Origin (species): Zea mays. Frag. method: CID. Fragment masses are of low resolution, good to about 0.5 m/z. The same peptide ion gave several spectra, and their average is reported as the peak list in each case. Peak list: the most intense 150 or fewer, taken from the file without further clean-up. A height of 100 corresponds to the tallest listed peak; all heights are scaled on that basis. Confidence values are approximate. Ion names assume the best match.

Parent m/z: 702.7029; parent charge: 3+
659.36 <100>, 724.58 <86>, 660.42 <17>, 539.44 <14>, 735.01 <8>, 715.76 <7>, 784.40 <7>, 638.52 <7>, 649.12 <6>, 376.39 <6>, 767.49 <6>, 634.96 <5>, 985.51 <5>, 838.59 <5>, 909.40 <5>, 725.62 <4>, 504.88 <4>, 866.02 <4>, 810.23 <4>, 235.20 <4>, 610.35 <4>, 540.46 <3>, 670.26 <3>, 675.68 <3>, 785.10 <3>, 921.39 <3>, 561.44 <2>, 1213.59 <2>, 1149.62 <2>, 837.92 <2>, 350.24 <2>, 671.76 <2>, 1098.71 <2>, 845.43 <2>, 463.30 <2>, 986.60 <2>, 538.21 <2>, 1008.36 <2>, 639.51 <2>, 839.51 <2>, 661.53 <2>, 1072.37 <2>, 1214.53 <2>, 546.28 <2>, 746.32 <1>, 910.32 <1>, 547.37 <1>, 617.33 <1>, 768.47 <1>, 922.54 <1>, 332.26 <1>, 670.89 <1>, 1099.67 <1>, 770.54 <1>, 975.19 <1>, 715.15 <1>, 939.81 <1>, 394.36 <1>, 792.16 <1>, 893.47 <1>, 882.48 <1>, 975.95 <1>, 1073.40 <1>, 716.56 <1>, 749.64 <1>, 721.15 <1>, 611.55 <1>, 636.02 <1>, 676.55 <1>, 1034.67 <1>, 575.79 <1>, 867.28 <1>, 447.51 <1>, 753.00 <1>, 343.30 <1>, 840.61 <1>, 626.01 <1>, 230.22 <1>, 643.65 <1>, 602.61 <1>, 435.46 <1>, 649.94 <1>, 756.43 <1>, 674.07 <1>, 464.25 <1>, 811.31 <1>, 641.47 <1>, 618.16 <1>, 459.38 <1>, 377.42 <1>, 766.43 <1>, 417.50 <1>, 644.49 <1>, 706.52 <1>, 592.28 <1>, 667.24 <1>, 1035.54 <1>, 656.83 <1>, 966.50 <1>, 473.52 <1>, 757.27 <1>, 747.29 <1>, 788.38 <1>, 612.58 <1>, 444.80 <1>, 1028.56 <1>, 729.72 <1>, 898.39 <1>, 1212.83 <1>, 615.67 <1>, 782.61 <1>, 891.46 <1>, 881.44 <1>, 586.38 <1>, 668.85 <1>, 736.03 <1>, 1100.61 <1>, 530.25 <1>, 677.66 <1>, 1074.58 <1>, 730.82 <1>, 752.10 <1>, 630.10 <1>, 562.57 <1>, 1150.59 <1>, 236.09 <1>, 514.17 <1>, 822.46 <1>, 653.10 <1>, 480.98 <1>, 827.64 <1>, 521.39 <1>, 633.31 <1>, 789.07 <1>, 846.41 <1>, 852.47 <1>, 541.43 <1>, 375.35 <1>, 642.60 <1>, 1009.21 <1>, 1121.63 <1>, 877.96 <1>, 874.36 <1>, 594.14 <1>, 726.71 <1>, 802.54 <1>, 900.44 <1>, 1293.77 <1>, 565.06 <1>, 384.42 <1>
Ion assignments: 376.39 y(1) +K[TMT6plex] | 539.44 y(2) +Y | 638.52 y(3) +V | 767.49 y(4) +E | 838.59 y(5) +A | 985.51 y(6) +M[Oxidation] | 1098.71 y(7) +I | 1213.59 y(8) +D | 724.58 y(10) 2+ +PH | 659.36 b(4) | 504.88 b(7) 2+ +PHD | 561.44 b(8) 2+ +I | 634.96 b(9) 2+ +M[Oxidation] | 735.01 b(11) 2+ +AE | 784.40 b(12) 2+ +V | 866.02 b(13) 2+ +Y | 377.42 y(1) isotope | 540.46 y(2) isotope | 639.51 y(3) isotope | 660.42 b(4) isotope | 768.47 y(4) isotope | 839.51 y(5) isotope | 986.60 y(6) isotope | 1099.67 y(7) isotope | 1214.53 y(8) isotope
Interpretation: [TMT6plex]-INSDPHDIM[Oxidation]AEVYK[TMT6plex]
ID confidence: near certain
Not ruled out: n/a
Mods: a TMT 6/10/11-plex tag on the N-terminus, oxidation on M9 and a TMT 6/10/11-plex tag on K14
Molecular formula: C87[13C]8H150N20[15N]2O29S
Explained intensity: 70%
Backbone bonds with an ion: 9 of 13
Order taken from the database: I1-D4, P5-H6